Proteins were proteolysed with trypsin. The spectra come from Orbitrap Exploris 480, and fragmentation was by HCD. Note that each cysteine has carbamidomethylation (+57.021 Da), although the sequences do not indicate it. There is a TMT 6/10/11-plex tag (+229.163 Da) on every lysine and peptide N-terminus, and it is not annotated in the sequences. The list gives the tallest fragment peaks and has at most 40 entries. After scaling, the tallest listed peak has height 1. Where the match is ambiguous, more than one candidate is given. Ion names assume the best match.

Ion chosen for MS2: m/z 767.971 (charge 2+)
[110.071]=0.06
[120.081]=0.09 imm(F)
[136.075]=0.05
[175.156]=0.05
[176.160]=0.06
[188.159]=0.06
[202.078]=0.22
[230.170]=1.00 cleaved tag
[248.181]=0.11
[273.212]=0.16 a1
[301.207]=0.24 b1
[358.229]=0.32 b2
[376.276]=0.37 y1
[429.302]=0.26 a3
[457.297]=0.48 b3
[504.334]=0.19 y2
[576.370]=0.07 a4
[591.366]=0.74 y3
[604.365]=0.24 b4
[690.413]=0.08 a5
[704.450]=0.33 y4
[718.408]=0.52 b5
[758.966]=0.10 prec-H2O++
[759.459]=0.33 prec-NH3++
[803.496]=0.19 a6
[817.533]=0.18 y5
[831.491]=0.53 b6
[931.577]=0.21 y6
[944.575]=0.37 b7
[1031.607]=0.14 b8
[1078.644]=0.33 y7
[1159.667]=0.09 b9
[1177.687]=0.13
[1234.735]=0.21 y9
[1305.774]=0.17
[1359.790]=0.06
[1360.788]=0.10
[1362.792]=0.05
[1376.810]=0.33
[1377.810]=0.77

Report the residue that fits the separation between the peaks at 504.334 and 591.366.
A residue mass of 87.032, that of serine (S), matches the observed gap of 87.032.

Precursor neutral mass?
1533.927 Da [(m/z − 1.00728) × 2].

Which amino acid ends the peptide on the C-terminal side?
That is lysine (K).

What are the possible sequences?
AGVFNLISQK
Match probability: 0.99

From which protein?
Methyltransferase (EG352_04270, A0A5R9PTZ7, Chryseobacterium indologenes), residues 290 to 299.

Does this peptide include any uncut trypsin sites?
Missed sites: 0.

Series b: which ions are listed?
b1, b2, b3, b4, b5, b6, b7, b8 and b9.